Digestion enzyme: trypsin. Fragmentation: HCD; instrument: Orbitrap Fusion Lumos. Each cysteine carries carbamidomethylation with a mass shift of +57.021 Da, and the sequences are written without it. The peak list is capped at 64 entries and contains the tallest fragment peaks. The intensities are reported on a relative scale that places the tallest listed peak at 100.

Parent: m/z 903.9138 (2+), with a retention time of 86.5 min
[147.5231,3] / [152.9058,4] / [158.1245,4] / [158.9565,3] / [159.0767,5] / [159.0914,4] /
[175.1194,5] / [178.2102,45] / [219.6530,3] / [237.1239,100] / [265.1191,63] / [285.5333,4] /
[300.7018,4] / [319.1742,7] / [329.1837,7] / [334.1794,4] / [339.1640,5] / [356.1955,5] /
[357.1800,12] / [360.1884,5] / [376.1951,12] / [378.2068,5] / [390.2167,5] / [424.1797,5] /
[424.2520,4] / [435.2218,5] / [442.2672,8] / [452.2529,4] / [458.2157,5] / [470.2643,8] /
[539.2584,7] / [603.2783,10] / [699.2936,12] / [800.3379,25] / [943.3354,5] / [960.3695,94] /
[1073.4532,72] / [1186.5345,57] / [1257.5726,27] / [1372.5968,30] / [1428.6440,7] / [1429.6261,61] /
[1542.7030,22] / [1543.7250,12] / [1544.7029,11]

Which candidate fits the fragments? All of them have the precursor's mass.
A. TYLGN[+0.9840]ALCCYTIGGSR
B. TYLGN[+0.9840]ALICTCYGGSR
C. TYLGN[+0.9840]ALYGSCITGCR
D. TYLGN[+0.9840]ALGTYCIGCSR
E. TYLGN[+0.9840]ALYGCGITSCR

It is B, TYLGN[+0.9840]ALICTCYGGSR.

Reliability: 99%
Peak labels:
y1: 175.1194
a2: 237.1239
b2: 265.1191
y3: 319.1742
internal-YLG: 334.1794
internal-LGN[+0.9840]A: 357.1800
b3-H2O: 360.1884
y4: 376.1951
b3: 378.2068
b4: 435.2218
y5: 539.2584
b6-H2O: 603.2783
y6: 699.2936
y7: 800.3379
y8-NH3: 943.3354
y8: 960.3695
y9: 1073.4532
y10: 1186.5345
y11: 1257.5726
y12: 1372.5968
y13: 1429.6261
y14: 1542.7030